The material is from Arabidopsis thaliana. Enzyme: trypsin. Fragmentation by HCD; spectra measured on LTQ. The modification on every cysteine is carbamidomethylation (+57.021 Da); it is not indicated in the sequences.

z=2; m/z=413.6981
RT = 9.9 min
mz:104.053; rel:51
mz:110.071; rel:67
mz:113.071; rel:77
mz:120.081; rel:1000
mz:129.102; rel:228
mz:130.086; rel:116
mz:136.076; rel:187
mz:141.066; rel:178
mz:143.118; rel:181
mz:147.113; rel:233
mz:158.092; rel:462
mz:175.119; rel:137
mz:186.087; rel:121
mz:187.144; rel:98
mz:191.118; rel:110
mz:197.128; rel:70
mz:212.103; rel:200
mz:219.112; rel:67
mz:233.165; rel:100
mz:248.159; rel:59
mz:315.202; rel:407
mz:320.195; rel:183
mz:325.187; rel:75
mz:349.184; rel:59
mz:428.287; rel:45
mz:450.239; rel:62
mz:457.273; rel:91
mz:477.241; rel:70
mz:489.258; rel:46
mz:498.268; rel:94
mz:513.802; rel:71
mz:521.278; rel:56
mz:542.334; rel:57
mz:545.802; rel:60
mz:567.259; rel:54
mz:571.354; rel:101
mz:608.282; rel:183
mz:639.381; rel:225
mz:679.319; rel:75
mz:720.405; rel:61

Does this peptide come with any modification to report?
None to report.

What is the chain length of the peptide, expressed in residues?
It has 7 residues.

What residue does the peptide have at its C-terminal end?
Residue: arginine (R).

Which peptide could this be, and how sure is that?
FAMQSSR
ID confidence: secure, 98%

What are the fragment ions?
M immonium (104.053) | F immonium (120.081) | y1-NH3 (158.092) | y1 (175.119) | a2 (191.118) | b2 (219.112) | y3 (349.184) | y4 (477.241) | y5 (608.282) | y6 (679.319)

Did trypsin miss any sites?
The peptide contains none.

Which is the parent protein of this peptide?
(thale cress) hypothetical protein (AXX17_At5g56720, A0A178UDG0), residues 467 to 473 (shared; other genes: 1).